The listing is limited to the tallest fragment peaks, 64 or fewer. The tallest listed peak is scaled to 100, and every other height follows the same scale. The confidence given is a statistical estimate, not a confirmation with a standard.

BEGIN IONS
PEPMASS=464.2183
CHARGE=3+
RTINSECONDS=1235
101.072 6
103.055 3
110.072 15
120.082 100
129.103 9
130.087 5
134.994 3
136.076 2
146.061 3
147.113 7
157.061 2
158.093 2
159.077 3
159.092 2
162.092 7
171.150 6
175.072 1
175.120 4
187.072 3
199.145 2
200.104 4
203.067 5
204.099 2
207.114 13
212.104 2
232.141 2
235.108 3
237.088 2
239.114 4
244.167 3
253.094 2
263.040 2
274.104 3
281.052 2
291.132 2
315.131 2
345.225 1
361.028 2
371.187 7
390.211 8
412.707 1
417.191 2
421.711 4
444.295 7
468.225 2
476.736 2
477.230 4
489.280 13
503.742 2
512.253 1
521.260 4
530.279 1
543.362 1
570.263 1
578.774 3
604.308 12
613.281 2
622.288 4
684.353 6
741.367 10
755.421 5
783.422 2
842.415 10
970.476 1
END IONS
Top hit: FSDAQTHDVGTGR, probability 99%
Modifications: none; Elemental formula: C57H87N19O22; Explained intensity: 73%; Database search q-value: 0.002; Observed mass: 1389.633 Da
What each peak is:
- imm(F), 120.082
- imm(H), 110.072
- y5, 489.280
- a2, 207.114
- y6, 604.308
- y7, 741.367
- y8, 842.415
- y4, 390.211
- y7^2+, 371.187
- imm(Q), 101.072
- internal SD, 203.067
- y1, 175.120
- y12^2+, 622.288
- y10^2+, 521.260
- y8^2+, 421.711
- internal TH, 239.114
- y9-NH3^2+, 477.230
- internal AQ, 200.104
- b2, 235.108
- internal DA, 187.072
- internal SDA, 274.104
- internal GT, 159.077
- y11^2+, 578.774
- internal DAQ, 315.131
- y12-H2O^2+, 613.281
- y9-H2O^2+, 476.736
- y1-NH3, 158.093
- internal HD, 253.094
- y2, 232.141
- y10-H2O^2+, 512.253
- internal SD-CO, 175.072
- y8-H2O^2+, 412.707
- y9, 970.476
- y11-NH3^2+, 570.263

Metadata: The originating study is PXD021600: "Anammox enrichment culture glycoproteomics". Organisms in this study: Candidatus Kuenenia stuttgartensis and Candidatus Brocadia sapporoensis. Experimental condition: material: enrichment culture biomass. The enzyme used for digestion was trypsin. Spectra from Q Exactive, fragmentation method HCD.